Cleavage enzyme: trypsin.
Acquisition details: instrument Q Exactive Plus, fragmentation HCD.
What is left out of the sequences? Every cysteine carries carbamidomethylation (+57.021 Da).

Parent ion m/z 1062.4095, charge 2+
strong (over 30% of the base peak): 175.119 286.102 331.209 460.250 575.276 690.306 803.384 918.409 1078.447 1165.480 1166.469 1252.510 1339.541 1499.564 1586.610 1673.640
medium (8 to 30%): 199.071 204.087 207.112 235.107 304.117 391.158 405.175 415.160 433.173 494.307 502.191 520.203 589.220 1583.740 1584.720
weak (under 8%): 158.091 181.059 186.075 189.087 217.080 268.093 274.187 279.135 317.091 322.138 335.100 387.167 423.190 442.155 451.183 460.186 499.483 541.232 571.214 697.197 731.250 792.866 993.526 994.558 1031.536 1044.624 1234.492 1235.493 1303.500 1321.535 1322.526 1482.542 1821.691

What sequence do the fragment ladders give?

The precursor at m/z 1062.4095 with charge 2+ has a neutral mass of 2122.804 Da.

y ladder from the C-terminus, baseline water + proton = 19.018:
y1 175.119: +156.101 = R
y2 274.187: +99.068 = V
y3 331.209: +57.022 = G
y4 460.250: +129.041 = E
y5 575.276: +115.026 = D
y6 690.306: +115.030 = D
y7 803.384: +113.078 = L/I
y8 918.409: +115.025 = D
y9 1078.447: +160.038 = C(+57.02)
y10 1165.480: +87.033 = S
y11 1252.510: +87.030 = S
y12 1339.541: +87.031 = S
y13 1499.564: +160.023 = C(+57.02)
y14 1586.610: +87.046 = S
y15 1673.640: +87.030 = S
Last y ion to whole peptide (MH+): 450.17 = a gap that this step does not resolve

b ions in order from the N-terminus, measured from a proton (1.007):
b2 217.080: +216.073 = perhaps D + T, or E + S (order unknown)
b3 304.117: +87.037 = S
b4 451.183: +147.066 = F

So far the sequence reads [216.073 Da]SFSSCSSSCDLDDEGVR, with masses in place of the unread parts. Leu and Ile weigh the same, so both are written L.

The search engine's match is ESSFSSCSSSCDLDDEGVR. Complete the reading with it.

216.073 Da is ES, whose residues add up to 216.075.
Peptide mass: 2122.806 Da (calculated).

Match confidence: near certain, 99%
Annotated peaks:
175.119  y1
274.187  y2
331.209  y3
460.250  y4
575.276  y5
690.306  y6
803.384  y7
918.409  y8
1078.447  y9
1165.480  y10
1252.510  y11
1339.541  y12
1499.564  y13
1586.610  y14
1673.640  y15
217.080  b2
304.117  b3
451.183  b4
158.091  y1-NH3
1234.492  y11-H2O
1235.493  y11-NH3
1321.535  y12-H2O
1322.526  y12-NH3
1482.542  y13-NH3
199.071  b2-H2O
286.102  b3-H2O
433.173  b4-H2O
520.203  b5-H2O
189.087  a2
423.190  a4
207.112  SF-CO internal
235.107  SF internal
317.091  SSC-H2O internal
322.138  SSF internal
335.100  SSC internal